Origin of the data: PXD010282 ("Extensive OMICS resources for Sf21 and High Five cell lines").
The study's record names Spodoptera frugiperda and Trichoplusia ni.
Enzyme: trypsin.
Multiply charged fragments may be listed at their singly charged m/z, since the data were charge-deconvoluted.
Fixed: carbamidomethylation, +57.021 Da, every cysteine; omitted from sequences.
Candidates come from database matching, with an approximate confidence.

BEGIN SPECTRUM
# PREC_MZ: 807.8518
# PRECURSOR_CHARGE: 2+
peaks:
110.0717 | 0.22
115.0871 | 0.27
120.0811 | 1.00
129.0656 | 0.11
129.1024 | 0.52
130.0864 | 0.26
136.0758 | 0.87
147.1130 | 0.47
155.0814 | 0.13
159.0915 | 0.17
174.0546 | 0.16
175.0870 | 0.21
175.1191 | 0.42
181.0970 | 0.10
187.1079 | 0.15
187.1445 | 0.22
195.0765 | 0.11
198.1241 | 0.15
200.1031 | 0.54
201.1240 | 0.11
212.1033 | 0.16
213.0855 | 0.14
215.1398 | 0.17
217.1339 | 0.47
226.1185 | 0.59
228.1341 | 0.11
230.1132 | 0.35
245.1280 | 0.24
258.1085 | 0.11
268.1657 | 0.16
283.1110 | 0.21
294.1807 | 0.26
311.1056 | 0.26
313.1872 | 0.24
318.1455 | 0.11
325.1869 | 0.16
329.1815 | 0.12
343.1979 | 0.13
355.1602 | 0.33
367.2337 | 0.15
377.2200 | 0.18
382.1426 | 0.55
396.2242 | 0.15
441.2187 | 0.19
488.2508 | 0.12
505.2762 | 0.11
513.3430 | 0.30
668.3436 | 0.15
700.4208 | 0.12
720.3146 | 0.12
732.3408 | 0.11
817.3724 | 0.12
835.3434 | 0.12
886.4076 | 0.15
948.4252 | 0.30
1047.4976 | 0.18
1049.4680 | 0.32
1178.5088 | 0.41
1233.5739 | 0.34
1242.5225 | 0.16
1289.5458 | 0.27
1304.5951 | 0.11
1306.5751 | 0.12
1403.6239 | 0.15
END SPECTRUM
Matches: {"FPQEYW(diox)YQM(ox)FK": 0.60, "none of these": 0.40}
Ion assignments: imm F 120.0811; y1-H2O 129.1024; y1-NH3 130.0864; imm Y 136.0758; y1 147.1130; imm W 159.0915; a2 217.1339; b2 245.1280; y2 294.1807; internal PQE 355.1602; y3-CH4SO 377.2200; y3 441.2187; y4-CH4SO 505.2762; y5-CH4SO 668.3436; y5 732.3408; y6-CH4SO 886.4076; y7-CH4SO 1049.4680; y8 1242.5225; y9-CH4SO 1306.5751; y10-CH4SO 1403.6239